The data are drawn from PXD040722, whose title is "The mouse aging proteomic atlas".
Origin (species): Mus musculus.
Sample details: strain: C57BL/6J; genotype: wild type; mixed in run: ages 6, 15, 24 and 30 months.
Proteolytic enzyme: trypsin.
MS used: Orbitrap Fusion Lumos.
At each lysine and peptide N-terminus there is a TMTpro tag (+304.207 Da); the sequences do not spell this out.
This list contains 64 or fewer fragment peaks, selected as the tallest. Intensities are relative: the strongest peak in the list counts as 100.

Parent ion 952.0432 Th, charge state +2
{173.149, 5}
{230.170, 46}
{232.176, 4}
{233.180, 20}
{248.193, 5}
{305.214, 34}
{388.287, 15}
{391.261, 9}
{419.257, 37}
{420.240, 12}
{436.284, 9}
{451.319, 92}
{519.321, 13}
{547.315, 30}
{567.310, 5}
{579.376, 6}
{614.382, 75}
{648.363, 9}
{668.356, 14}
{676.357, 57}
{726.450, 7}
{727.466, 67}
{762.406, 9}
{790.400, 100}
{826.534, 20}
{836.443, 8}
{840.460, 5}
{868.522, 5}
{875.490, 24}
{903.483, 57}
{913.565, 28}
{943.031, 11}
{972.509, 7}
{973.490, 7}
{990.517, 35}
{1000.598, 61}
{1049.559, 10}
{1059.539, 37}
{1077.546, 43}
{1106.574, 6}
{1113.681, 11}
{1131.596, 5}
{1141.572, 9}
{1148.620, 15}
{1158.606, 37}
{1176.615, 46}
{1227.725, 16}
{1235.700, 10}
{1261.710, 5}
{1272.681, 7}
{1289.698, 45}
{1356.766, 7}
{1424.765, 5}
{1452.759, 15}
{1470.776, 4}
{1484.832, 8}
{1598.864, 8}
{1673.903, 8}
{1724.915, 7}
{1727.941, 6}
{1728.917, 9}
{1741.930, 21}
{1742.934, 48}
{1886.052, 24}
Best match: NQENISSVLYK, probability 0.50; or NQENLSSVLYK, probability 0.50
The sequence fits with Ile and with Leu.
Fragment matches (first sequence):
  790.400 b4
  451.319 y1
  614.382 y2
  727.466 y3
  1000.598 y6
  903.483 b5
  676.357 b3
  1176.615 b8
  1289.698 b9
  1077.546 b7
  1158.606 b8-H2O
  419.257 b1
  1059.539 b7-H2O
  990.517 b6
  305.214 intact tag
  547.315 b2
  913.565 y5
  875.490 a5
  826.534 y4
  1227.725 y8
  1148.620 a8
  1452.759 b10
  519.321 a2
  943.031 prec-H2O²⁺
  1113.681 y7
  1049.559 a7
  648.363 a3
  391.261 a1
  762.406 a4
  1484.832 y10
  1272.681 b9-NH3
  972.509 b6-H2O
  973.490 b6-NH3
  1356.766 y9
  1261.710 a9
  1424.765 a10